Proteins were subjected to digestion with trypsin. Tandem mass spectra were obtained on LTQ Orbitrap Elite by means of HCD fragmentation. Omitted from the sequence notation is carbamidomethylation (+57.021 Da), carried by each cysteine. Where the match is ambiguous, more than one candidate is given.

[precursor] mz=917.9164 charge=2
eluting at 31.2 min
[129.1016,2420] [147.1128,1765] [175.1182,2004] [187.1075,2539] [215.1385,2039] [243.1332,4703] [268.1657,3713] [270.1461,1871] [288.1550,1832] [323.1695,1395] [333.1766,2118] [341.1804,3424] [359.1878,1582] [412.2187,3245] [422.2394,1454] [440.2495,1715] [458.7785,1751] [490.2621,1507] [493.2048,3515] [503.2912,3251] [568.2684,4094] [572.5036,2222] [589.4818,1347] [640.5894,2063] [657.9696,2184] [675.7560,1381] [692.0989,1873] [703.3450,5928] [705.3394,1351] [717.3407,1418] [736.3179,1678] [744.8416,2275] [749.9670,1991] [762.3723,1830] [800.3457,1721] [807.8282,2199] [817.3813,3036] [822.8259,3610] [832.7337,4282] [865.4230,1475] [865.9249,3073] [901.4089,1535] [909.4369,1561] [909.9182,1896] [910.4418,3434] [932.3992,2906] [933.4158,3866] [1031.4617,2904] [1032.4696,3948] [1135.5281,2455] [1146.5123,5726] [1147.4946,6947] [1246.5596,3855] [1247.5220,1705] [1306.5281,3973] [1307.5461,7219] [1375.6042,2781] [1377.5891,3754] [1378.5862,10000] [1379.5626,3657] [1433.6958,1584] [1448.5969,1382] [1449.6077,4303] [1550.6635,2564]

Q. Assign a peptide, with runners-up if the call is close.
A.
  VSVTAACDVDNPLCGEK: 0.99

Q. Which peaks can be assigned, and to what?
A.
y1-H2O 129.1016
y1 147.1128
b2 187.1075
b3-H2O 268.1657
int(SVT-H2O) 270.1461
int(SVT) 288.1550
y3 333.1766
b5-H2O 440.2495
y4 493.2048
y6 703.3450
y7-NH3 800.3457
y7 817.3813
y8 932.3992
y10 1146.5123
y11 1306.5281
y12 1377.5891
y13 1448.5969

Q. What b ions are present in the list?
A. b2.

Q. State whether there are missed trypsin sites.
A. Count: 0.

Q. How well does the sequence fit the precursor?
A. Calculated m/z: 917.9191; error: -3.0 ppm.